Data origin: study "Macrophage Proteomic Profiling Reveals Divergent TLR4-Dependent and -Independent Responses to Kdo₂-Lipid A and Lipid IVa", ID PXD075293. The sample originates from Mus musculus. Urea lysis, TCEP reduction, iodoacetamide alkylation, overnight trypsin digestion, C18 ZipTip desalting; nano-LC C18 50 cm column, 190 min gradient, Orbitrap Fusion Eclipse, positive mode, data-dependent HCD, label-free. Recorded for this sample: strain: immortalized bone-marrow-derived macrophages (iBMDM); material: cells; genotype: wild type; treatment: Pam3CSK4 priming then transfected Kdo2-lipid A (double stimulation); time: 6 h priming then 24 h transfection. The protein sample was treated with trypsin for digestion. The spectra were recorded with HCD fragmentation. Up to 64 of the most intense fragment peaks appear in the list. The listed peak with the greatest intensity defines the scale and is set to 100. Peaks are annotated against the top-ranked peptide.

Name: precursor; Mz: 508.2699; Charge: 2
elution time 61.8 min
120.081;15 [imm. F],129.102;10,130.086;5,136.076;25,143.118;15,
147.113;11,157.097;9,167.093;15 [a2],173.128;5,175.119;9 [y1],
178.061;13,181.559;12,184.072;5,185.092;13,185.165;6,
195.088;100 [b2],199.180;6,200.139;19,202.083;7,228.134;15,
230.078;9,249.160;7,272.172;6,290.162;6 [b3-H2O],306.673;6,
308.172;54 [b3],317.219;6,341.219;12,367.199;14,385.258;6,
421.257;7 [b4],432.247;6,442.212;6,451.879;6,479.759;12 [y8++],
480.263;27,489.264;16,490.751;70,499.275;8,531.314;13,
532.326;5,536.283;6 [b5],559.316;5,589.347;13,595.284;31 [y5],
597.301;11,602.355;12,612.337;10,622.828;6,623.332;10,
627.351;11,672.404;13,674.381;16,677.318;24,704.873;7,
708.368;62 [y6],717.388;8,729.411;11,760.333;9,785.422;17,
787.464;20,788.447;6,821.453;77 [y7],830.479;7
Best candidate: GHLLDSFAR
How sure: 99%
Could also be: none
Modified residues: none
Theoretical neutral mass: 1014.5247 Da
Intensity explained: 39%
From protein: Xaa-Pro aminopeptidase 1 (Xpnpep1, Q6P1B1)
Protein's organism: Mus musculus